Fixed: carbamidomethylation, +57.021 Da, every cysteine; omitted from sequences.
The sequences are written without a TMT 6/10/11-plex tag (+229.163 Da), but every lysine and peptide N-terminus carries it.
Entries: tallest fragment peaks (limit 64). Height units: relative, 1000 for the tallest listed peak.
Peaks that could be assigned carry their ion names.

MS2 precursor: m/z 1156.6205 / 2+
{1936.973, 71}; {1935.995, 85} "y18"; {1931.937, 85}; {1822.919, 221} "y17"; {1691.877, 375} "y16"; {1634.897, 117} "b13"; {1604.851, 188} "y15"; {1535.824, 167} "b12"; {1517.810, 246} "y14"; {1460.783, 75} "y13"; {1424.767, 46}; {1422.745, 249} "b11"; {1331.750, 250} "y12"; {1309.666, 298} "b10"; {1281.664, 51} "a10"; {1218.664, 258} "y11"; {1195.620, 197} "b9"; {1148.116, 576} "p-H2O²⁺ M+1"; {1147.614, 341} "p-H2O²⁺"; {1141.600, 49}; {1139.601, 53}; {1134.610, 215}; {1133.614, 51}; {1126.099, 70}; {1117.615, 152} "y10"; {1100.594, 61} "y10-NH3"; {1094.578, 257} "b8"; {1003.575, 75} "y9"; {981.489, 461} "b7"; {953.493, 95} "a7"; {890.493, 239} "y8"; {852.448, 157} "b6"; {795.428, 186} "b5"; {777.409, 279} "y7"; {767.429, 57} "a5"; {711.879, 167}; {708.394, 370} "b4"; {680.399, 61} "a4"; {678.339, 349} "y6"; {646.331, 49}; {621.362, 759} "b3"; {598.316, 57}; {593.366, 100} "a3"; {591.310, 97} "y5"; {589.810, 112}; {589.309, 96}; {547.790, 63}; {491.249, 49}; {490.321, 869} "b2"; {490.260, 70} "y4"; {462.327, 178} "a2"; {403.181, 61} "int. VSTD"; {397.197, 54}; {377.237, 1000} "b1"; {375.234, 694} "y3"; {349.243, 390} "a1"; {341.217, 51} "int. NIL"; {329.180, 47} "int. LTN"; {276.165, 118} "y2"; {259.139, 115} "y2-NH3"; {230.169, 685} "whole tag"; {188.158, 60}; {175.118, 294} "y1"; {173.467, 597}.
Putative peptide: FLMSSGELTNILVSTDVTR
Reliability: 0.99
Could also be: none
Formula: C98[13C]4H171N24[15N]O33S
Backbone bonds with an ion: 18 of 18
From protein: Rab GDP dissociation inhibitor (CTHT_0029670, G0S8F2)
Residues: 86-104
Species: Chaetomium thermophilum
Neutral mass: 2311.226 Da

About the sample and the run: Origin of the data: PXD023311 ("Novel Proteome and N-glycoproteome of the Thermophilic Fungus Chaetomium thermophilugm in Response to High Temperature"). Sampled organism(s): Thermochaetoides thermophila. Recorded for this sample: strain: CGMCC 3.17990; material: mycelium; medium: CCM medium; time: 3 days growth; temperature: 30, 50 and 55 °C mixed in one TMT set; fraction: 1. The digestion used trypsin. Data were collected with HCD fragmentation on Q Exactive Plus.